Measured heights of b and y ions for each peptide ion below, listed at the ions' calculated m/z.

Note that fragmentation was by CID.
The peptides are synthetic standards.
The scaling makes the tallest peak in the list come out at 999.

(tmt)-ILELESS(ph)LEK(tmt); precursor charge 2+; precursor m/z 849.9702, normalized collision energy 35
343.25 200 b1
376.28 500 y1
436.72 10 y5^2
456.34 100 b2
501.24 160 y6^2
505.32 120 y2
557.78 50 y7^2
585.38 300 b3
618.40 240 y3
622.30 60 y8^2
698.46 160 b4
785.40 999 y4
827.51 839 b5
872.43 40 y5
914.54 90 b6
1001.48 30 y6
1081.54 30 b7
1114.56 120 y7
1194.62 30 b8
1243.60 30 y8
1323.66 160 b9
1356.69 90 y9

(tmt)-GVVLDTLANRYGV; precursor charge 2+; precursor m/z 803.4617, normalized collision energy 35
287.19 71 b1
386.26 185 b2
485.33 200 b3
494.27 29 y4
561.30 43 y10^2
598.41 143 b4
608.32 71 y5
610.84 57 y11^2
634.88 171 b10^2
660.37 43 y12^2
679.35 100 y6
713.44 985 b5
716.41 143 b11^2
744.92 128 b12^2
792.44 43 y7
814.49 86 b6
893.48 999 y8
927.57 114 b7
998.61 128 b8
1008.51 128 y9
1112.65 43 b9
1121.59 157 y10
1220.66 171 y11
1319.73 43 y12
1431.82 29 b11

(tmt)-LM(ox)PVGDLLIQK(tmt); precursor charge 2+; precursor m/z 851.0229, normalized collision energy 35
343.25 400 b1
376.28 400 y1
490.29 400 b2
504.33 400 y2
617.42 200 y3
686.41 200 b4
843.59 799 y5
858.46 200 b6
1015.63 200 y7
1197.71 200 b9
1211.76 999 y9
1358.79 200 y10

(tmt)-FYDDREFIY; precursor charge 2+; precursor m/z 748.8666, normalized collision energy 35
295.17 10 y2
377.24 80 b1
463.73 90 b5^2
528.25 130 b6^2
540.30 60 b2
601.79 370 b7^2
655.33 999 b3
658.33 310 b8^2
727.38 310 y5
770.36 360 b4
842.40 819 y6
957.43 50 y7
1120.49 110 y8
1202.57 30 b7
1315.65 10 b8

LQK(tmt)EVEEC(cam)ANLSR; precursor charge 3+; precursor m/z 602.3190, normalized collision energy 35
175.12 26 y1
242.15 154 b2
262.15 102 y2
300.21 179 b3^2
360.68 51 y6^2
364.73 230 b4^2
375.24 128 y3
414.26 384 b5^2
425.20 51 y7^2
478.78 230 b6^2
489.28 256 y4
539.25 102 y9^2
543.31 282 b7^2
560.32 563 y5
623.32 128 b8^2
658.84 128 b9^2
715.86 128 b10^2
720.35 512 y6
728.45 128 b4
772.40 205 b11^2
782.40 743 y11^2
815.92 154 b12^2
827.52 154 b5
846.43 51 y12^2
849.39 538 y7
956.56 51 b6
978.43 999 y8
1077.50 77 y9

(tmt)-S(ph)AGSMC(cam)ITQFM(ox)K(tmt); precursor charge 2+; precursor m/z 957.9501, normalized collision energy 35
376.28 200 y1
397.17 80 b1
468.21 10 b2
506.79 10 y6^2
523.31 60 y2
525.23 40 b3
586.80 30 y7^2
612.26 40 b4
652.32 20 y8^2
670.38 110 y3
695.84 20 y9^2
743.30 40 b5
759.87 40 y11^2
798.44 100 y4
899.49 999 y5
903.33 110 b6
1012.57 80 y6
1016.41 110 b7
1117.46 10 b8
1172.60 100 y7
1245.52 40 b9
1303.64 80 y8
1390.67 20 y9
1392.59 50 b10
1447.69 100 y10
1518.73 90 y11
1539.62 30 b11

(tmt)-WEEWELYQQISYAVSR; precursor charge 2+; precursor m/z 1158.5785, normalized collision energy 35
361.22 26 y3
416.25 282 b1
432.26 77 y4
545.29 512 b2
595.32 141 y5
664.35 77 y11^2
674.33 833 b3
682.35 423 y6
728.88 38 y12^2
795.44 230 y7
821.91 26 y13^2
860.41 384 b4
886.44 64 y14^2
923.49 295 y8
989.46 999 b5
1051.55 461 y9
1102.54 871 b6
1214.62 615 y10
1265.60 397 b7
1327.70 589 y11
1393.66 269 b8
1456.74 243 y12
1521.72 179 b9
1634.81 77 b10
1642.82 230 y13
1721.84 26 b11
1771.86 115 y14
1884.90 64 b12
1900.91 77 y15

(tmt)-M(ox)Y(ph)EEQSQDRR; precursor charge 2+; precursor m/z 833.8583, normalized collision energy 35
331.22 629 y2
446.25 20 y3
574.31 20 y4
620.24 30 b2
661.34 30 y5
746.80 70 b9^2
749.28 150 b3
789.40 320 y6
878.32 200 b4
918.44 150 y7
1006.38 80 b5
1290.51 100 y9
1336.50 999 b8
1492.60 70 b9

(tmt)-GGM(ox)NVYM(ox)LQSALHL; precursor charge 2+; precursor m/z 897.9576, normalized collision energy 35
269.16 155 y2
287.19 17 b1
382.24 86 y3
453.28 52 y4
540.31 121 y5
605.29 69 b4
652.84 34 y11^2
668.37 69 y6
704.36 224 b5
726.35 52 y12^2
754.87 103 y13^2
781.46 86 y7
832.41 999 b13^2
867.42 465 b6
928.49 52 y8
1014.46 155 b7
1091.56 86 y9
1127.54 121 b8
1190.62 34 y10
1255.60 138 b9
1342.63 69 b10
1413.67 224 b11
1451.70 69 y12
1526.75 655 b12

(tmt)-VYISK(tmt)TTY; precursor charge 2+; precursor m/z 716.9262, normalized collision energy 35
329.24 589 b1
414.74 10 y5^2
471.28 50 y6^2
492.30 470 b2
525.34 210 b5^2
575.87 739 b6^2
605.39 569 b3
626.39 999 b7^2
692.42 110 b4
741.43 90 y4
828.47 460 y5
941.55 250 y6
1104.61 360 y7

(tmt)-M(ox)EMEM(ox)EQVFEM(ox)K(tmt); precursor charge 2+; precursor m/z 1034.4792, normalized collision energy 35
376.28 430 y1
377.21 210 b1
506.25 290 b2
513.78 20 y6^2
523.31 509 y2
637.29 230 b3
652.35 330 y3
716.34 20 y9^2
766.33 539 b4
781.86 50 y10^2
799.42 999 y4
846.38 80 y11^2
898.49 450 y5
913.37 200 b5
1042.41 250 b6
1155.59 270 y7
1170.47 220 b7
1269.54 519 b8
1302.63 390 y8
1416.60 210 b9
1431.67 200 y9
1545.65 420 b10
1562.71 300 y10
1691.75 120 y11
1692.68 250 b11

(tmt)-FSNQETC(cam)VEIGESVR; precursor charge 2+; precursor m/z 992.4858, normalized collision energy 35
361.22 290 y3
377.24 260 b1
464.27 170 b2
490.26 70 y4
524.76 30 y9^2
547.28 370 y5
578.31 310 b3
639.80 10 y11^2
660.37 879 y6
703.83 10 y12^2
706.37 390 b4
760.85 10 y13^2
789.41 420 y7
804.37 20 y14^2
835.41 789 b5
888.48 200 y8
936.46 310 b6
1048.51 280 y9
1096.49 380 b7
1149.56 909 y10
1195.56 400 b8
1278.60 440 y11
1324.60 999 b9
1406.66 180 y12
1437.69 410 b10
1494.71 90 b11
1520.70 200 y13
1607.73 549 y14
1623.75 300 b12
1710.78 90 b13
1809.85 160 b14

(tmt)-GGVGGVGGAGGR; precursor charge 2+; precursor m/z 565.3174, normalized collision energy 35
175.12 120 y1
232.14 30 y2
237.62 40 y6^2
287.19 160 b1
289.16 60 y3
315.67 50 y8^2
344.21 400 b2
360.20 100 y4
393.71 70 y10^2
417.22 130 y5
422.23 30 y11^2
443.28 789 b3
474.24 470 y6
500.30 440 b4
557.32 929 b5
573.31 100 y7
630.33 150 y8
656.39 789 b6
687.35 999 y9
713.41 500 b7
770.44 689 b8
786.42 170 y10
841.47 739 b9
843.44 410 y11
898.49 370 b10
955.52 410 b11